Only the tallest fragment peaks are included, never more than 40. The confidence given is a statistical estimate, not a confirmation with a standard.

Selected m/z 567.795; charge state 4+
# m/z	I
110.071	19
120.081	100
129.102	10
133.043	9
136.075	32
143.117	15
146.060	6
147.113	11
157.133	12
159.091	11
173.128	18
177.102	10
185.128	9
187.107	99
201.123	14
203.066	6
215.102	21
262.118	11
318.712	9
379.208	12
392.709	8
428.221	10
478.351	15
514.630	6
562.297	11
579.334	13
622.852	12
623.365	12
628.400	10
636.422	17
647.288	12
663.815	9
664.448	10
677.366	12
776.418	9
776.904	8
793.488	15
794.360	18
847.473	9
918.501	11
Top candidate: DVFNQLLIHAALNC(cam)TSSVHK as its M+1 isotope
Match probability: 0.55
Next best: none
Observed mass: 2267.151 Da (M+1 peak)
Fragment matches: 120.08: immonium F | 187.11: a2 | 215.10: b2 | 110.07: immonium H | 147.11: y1 | 129.10: y1-H2O | 133.04: immonium C(cam)

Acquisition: Organism of origin: Homo sapiens. Sample details: material: prostate tissue (FFPE); method: Super-SILAC spike-in, Q Exactive; extract: whole cell protein extract, FASP, SAX fractionated. Digestion: trypsin. The experiment used HCD for fragmentation.